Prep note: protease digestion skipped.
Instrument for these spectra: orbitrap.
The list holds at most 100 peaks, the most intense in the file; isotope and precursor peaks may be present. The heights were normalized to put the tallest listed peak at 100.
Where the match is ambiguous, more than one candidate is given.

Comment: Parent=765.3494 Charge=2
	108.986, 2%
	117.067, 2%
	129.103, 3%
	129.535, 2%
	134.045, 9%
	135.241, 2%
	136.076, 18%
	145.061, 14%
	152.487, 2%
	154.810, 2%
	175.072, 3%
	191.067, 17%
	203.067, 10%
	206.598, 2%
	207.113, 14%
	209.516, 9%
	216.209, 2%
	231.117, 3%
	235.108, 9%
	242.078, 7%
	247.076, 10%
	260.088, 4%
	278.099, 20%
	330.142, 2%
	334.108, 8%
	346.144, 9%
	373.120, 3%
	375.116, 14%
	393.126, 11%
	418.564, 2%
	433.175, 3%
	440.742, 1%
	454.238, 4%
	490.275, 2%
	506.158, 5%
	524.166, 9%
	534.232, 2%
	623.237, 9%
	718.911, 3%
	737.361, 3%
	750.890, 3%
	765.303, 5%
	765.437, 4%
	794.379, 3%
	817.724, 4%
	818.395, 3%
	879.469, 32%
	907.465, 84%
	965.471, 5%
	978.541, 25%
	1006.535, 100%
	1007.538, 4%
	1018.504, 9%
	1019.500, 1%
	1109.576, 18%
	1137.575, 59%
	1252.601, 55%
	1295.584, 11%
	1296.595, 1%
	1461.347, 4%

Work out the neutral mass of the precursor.
M = (m/z − 1.00728) × 2 = 1528.684 Da.

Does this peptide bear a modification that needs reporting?
Nope.

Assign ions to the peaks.
117.067 -> SG-CO internal, 134.045 -> y1, 136.076 -> imm Y, 145.061 -> SG internal, 175.072 -> DS-CO internal, 191.067 -> y2, 203.067 -> DS internal, 207.113 -> a2, 231.117 -> VM internal, 235.108 -> b2, 247.076 -> MD internal, 260.088 -> y3-H2O, 278.099 -> y3, 334.108 -> MDS internal, 346.144 -> VMD internal, 375.116 -> y4-H2O, 393.126 -> y4, 433.175 -> VMDS internal, 454.238 -> b9(2+), 506.158 -> y5-H2O, 524.166 -> y5, 623.237 -> y6, 737.361 -> b7, 794.379 -> b8, 879.469 -> a9, 907.465 -> b9, 978.541 -> a10, 1006.535 -> b10, 1007.538 -> b10 M+1, 1109.576 -> a11, 1137.575 -> b11, 1252.601 -> b12, 1295.584 -> y13, 1296.595 -> y13 M+1

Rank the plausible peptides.
YASGRTTGIVMDSGD (0.99)

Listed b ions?
b2, b7, b8, b9, b10, b11 and b12.

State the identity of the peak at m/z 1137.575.
The ion observed at m/z 1137.575 is b11. It represents the first 11 residues (YASGRTTGIVM), charge 1+.